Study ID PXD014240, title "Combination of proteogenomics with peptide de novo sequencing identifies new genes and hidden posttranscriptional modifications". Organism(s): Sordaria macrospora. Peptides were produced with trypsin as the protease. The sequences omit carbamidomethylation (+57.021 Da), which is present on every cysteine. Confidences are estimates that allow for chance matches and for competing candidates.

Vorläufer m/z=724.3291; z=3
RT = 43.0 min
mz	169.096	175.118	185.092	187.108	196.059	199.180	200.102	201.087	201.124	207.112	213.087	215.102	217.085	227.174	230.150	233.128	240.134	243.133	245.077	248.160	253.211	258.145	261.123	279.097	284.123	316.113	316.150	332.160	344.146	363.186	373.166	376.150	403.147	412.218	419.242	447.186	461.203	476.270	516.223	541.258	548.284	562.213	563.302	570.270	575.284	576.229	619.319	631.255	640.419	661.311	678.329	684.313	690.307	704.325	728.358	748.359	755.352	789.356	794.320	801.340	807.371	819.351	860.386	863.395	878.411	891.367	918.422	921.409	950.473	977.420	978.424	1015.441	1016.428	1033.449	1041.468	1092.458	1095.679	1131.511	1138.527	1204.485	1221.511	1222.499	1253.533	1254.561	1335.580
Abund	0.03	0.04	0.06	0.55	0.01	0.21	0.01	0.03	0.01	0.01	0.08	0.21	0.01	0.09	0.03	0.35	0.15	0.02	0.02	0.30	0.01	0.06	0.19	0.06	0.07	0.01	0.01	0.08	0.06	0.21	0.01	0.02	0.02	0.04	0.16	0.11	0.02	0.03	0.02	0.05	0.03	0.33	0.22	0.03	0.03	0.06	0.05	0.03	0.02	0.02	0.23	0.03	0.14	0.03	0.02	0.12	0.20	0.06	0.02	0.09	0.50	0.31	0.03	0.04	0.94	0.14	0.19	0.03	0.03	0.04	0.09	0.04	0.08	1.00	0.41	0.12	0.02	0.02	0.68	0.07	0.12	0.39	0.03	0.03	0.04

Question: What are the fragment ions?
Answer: 1033.449 is b9+; 878.411 is y8+; 1138.527 is y10+; 187.108 is a2+; 807.371 is y7+; 1041.468 is y9+; 233.128 is int. PY-CO; 562.213 is int. PDAYD; 248.160 is y2+; 678.329 is y6+; 563.302 is y5+; 215.102 is b2+; 363.186 is y3+; 755.352 is b7+; 918.422 is b8+; 261.123 is int. PY; 240.134 is int. EK-H2O; 447.186 is int. PDAY; 213.087 is int. PD; 1016.428 is b9-NH3+; 332.160 is int. PYA; 284.123 is int. PDA; 185.092 is int. PD-CO; 258.145 is int. EK; 576.229 is int. PYAED; 279.097 is int. YD; 344.146 is b3+; 789.356 is y7-H2O+; 412.218 is int. KPDA; 1015.441 is b9-H2O+; 1253.533 is y11+; 684.313 is b6+; 201.087 is int. AE; 860.386 is y8-H2O+; 230.150 is y2-H2O+; 476.270 is y4+; 376.150 is int. YDP; 461.203 is int. PYAE; 661.311 is y6-NH3+; 245.077 is int. ED; 403.147 is int. AEDS; 316.150 is a3+; 316.113 is int. AED; 201.124 is int. SI

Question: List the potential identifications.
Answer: DVEKPDAYDPYAEDSIDTK, probability 99%
Probably co-isolated: LLEDNDEAEPFR (2+, m/z 724.34): 175.118 is y1+; 227.174 is b2+; 419.242 is y3+; 548.284 is y4+; 619.319 is y5+; 748.359 is y6+; 1092.458 is y9+